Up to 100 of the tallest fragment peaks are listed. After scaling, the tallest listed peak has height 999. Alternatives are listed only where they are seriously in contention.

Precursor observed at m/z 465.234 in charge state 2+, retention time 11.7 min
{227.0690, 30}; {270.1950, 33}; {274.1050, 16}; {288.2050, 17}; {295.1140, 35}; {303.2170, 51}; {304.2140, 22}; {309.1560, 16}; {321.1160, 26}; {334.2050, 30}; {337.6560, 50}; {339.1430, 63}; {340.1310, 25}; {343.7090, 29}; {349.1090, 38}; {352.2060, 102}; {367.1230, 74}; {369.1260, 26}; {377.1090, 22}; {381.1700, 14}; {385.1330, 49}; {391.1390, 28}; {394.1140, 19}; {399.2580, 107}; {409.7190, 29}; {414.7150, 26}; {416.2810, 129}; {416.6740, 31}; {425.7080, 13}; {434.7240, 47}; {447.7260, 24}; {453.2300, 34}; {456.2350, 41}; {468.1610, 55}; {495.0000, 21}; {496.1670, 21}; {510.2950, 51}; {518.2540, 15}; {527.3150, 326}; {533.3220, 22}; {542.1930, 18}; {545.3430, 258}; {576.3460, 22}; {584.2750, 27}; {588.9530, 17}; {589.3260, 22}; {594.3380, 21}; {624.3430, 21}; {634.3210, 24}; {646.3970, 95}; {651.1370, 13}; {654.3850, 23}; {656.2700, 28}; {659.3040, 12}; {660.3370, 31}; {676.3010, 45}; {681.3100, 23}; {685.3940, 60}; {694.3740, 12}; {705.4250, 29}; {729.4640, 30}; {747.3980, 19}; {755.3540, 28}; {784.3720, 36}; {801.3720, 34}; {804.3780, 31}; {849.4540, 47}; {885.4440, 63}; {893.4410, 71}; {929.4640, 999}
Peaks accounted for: 303.22 y2 | 545.34 y4 | 646.40 y5 | 352.21 y6 2+ | 409.72 y7 2+ | 227.07 b2 | 385.13 b4 | 685.39 y6-H2O | 367.12 b4-H2O | 496.17 b5-H2O | 456.24 precursor-H2O 2+ | 274.11 int. DGT
Candidate sequences:
  [Gln->pyro-Glu]-QDGTELRK | 90%
Modifications: cyclisation to pyroglutamate on the N-terminus; Calculated mass: 928.4614 Da; Explained intensity: 21%; Backbone bonds with an ion: 5 of 7; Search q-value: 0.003; Protein match: DUF3078 domain-containing protein (BKM63_08610, A0A1J7BW74); Measured neutral mass: 928.453 Da

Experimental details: Organism: Flavobacterium johnsoniae. Digestion: trypsin. Acquisition was done on timsTOF Pro.